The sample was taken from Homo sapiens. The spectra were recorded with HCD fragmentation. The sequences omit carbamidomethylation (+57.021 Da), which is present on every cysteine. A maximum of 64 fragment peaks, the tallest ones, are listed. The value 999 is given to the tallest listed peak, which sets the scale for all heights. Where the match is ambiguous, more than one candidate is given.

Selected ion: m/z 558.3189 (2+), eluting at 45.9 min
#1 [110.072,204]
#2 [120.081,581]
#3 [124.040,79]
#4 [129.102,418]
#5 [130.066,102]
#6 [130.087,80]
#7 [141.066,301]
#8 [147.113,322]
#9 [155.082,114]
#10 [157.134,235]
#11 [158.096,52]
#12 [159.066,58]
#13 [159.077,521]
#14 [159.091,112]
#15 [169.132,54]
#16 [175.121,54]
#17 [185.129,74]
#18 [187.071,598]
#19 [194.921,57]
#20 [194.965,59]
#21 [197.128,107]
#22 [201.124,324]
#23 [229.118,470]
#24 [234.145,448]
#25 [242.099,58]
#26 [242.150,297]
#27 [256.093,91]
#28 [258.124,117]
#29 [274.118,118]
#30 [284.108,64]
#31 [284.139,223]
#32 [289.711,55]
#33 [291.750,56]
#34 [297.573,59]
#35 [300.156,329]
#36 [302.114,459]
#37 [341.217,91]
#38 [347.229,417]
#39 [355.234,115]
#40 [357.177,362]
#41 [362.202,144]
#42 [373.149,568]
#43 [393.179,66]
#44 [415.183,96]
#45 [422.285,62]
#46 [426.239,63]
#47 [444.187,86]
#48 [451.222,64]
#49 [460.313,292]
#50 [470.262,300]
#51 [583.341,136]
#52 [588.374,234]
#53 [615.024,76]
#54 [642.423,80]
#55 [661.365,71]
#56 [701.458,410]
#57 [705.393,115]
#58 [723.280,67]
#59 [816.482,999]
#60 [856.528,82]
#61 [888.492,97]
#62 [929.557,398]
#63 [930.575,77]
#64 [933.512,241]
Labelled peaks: 147.113 [y1], 234.145 [y2], 347.229 [y3], 460.313 [y4], 588.374 [y5], 701.458 [y6], 816.482 [y7], 187.071 [b2], 300.156 [b3], 415.183 [b4], 129.102 [y1-H2O], 130.087 [y1-NH3], 159.077 [a2], 355.234 [internal-LQI], 357.177 [internal-DLQ], 470.262 [internal-IDLQ]
Best hit: GEIDLQILSK
Confidence: 99%
Modifications: none | Mass error: -0.1 ppm | From protein: Histamine N-methyltransferase (HNMT, P50135) | Location: 64-73 | Organism: Homo sapiens | Observed mass: 1114.623 Da